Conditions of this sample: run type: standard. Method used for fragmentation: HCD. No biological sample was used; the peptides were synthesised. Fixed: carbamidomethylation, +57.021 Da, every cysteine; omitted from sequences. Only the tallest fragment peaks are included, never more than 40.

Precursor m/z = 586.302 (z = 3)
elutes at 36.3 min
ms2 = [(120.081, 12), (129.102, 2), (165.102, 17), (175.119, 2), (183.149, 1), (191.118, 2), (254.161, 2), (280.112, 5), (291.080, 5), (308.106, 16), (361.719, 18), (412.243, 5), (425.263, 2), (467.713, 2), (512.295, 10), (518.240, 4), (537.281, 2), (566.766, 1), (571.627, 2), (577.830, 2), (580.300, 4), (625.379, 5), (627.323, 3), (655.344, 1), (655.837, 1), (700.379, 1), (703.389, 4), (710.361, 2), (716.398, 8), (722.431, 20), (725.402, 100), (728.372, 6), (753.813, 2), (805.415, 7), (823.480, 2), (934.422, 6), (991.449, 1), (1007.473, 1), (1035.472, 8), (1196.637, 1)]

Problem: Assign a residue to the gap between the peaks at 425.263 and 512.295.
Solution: Between the peaks lies a gap of 87.032, matching serine (S), for which the residue mass is 87.032.

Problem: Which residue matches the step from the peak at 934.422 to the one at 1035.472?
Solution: Gap: 101.050 | Match: threonine (T) | Residue mass: 101.048

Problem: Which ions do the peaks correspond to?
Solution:
175.119 y(1)
425.263 y(3)
512.295 y(4)
625.379 y(5)
722.431 y(6)
361.719 y(6)++
823.480 y(7)
412.243 y(7)++
1196.637 y(10)
725.402 y(12)++
805.415 y(13)++
537.281 y(13)+++
308.106 b(2)
934.422 b(7)
467.713 b(7)++
1035.472 b(8)
518.240 b(8)++
566.766 b(9)++
716.398 y(12)-H2O++
280.112 a(2)
1007.473 a(8)
580.300 p-H2O+++
254.161 int(PR)
627.323 int(PRPFE)
728.372 int(PRPFET)
120.081 F immonium

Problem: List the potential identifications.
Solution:
  FCPRPFETPLSHLR, 0.99